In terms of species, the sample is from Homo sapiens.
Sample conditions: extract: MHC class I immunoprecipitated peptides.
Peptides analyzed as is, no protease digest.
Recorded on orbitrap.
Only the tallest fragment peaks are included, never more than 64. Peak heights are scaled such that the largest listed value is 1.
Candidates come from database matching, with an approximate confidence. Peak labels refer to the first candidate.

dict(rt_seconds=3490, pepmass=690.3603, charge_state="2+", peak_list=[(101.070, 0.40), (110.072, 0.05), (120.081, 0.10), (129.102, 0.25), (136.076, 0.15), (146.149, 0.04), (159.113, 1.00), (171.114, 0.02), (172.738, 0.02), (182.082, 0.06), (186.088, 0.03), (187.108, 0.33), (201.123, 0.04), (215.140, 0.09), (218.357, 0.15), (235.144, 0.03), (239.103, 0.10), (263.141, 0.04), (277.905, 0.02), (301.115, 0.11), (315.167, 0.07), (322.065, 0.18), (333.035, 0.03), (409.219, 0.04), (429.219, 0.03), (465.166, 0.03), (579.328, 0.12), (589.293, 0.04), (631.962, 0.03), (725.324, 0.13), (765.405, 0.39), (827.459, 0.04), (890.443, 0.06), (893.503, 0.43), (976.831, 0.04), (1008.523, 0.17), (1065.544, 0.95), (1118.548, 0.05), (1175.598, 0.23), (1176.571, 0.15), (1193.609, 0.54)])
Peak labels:
182.082 y1
239.103 y2
579.328 y5
765.405 y6
893.503 y7
1008.523 y8
1065.544 y9
1193.609 y10
187.108 b2
315.167 b3
1175.598 y10-H2O
1176.571 y10-NH3
159.113 a2
171.114 int. LG
186.088 int. QG
301.115 int. QGD
101.070 imm Q
136.076 imm Y
ID: SVQGDKWRALGY [confident, 99%]
Modifications: none
Chemical formula: C62H94N18O18
Calculated monoisotopic mass: 1378.6993 Da
Mass error: +4.9 ppm
Intensity explained: 77%
Protein: DNA polymerase lambda (POLL, Q9UGP5)
Position in protein: 268-279
Protein's organism: Homo sapiens
Neutral mass: 1378.706 Da